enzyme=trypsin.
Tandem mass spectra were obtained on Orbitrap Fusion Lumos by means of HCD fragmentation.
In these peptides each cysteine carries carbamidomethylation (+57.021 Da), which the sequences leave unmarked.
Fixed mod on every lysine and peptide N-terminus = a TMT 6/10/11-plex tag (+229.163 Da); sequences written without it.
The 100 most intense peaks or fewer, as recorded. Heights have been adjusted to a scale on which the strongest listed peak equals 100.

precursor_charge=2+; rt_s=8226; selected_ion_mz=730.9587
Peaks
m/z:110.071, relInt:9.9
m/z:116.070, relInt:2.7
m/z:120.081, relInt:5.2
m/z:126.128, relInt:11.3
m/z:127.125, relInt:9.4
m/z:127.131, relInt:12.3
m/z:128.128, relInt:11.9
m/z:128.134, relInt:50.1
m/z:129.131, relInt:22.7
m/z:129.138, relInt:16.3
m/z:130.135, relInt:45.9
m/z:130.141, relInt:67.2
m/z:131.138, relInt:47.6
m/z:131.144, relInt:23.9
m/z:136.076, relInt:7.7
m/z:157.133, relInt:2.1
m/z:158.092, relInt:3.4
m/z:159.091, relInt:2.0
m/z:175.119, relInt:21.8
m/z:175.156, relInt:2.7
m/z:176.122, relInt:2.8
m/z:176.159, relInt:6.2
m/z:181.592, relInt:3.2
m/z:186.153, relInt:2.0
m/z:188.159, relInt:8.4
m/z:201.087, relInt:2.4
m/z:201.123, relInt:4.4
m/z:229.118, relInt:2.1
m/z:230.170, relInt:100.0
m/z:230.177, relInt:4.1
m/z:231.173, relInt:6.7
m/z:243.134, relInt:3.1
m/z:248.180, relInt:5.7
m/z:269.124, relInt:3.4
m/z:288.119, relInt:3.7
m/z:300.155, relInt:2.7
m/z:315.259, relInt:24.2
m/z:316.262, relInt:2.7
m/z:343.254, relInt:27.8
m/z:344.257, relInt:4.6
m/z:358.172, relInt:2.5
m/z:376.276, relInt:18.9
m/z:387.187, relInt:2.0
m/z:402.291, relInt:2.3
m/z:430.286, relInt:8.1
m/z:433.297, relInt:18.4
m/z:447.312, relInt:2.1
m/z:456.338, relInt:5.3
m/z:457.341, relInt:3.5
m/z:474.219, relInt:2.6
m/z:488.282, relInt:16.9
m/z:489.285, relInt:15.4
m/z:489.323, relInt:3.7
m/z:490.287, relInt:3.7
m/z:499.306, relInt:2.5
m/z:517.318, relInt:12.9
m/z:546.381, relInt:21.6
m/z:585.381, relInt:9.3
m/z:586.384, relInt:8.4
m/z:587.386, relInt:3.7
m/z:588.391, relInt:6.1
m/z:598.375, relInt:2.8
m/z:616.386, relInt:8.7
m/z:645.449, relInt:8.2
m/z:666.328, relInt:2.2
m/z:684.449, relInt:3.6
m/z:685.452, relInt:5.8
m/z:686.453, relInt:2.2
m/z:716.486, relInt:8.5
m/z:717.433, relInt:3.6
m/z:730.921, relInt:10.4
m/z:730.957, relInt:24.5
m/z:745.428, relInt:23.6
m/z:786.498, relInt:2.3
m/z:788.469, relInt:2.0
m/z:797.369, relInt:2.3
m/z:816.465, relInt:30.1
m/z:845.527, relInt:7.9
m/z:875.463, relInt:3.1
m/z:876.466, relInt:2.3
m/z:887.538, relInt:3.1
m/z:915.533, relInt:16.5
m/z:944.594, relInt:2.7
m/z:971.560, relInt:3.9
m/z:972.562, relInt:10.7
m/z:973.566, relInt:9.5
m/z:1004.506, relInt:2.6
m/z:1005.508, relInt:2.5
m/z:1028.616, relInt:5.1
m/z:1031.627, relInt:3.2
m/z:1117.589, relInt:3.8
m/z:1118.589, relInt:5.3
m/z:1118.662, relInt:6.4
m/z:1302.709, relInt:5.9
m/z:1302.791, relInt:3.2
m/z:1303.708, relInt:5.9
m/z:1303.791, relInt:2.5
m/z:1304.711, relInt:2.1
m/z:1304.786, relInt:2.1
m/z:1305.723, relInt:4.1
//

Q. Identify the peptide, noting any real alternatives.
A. ISSVEAVLGK
Probability: 0.99

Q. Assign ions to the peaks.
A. 126.128 (reporter); 127.125 (reporter); 127.131 (reporter); 128.128 (reporter); 128.134 (reporter); 129.131 (reporter); 129.138 (reporter); 130.135 (reporter); 130.141 (reporter); 131.138 (reporter); 131.144 (reporter); 201.087 (internal EA); 201.123 (internal VE-CO); 229.118 (internal VE); 230.170 (cleaved tag); 231.173 (cleaved tag isotope); 300.155 (internal VEA); 315.259 (a1); 316.262 (a1 isotope); 343.254 (b1); 344.257 (b1 isotope); 376.276 (y1); 387.187 (internal SVEA); 402.291 (a2); 430.286 (b2); 433.297 (y2); 489.323 (a3); 499.306 (b3-H2O); 517.318 (b3); 546.381 (y3); 588.391 (a4); 598.375 (b4-H2O); 616.386 (b4); 645.449 (y4); 716.486 (y5); 717.433 (a5); 730.957 (precursor 2+); 745.428 (b5); 788.469 (a6); 816.465 (b6); 845.527 (y6); 887.538 (a7); 915.533 (b7); 944.594 (y7); 1028.616 (b8); 1031.627 (y8); 1118.662 (y9)
Another precursor seems to contribute: LLEVTADLAER, 2+, precursor 729.92. Ions: 175.119 (y1); 456.338 (b2); 488.282 (y4); 585.381 (b3); 684.449 (b4); 971.560 (b7)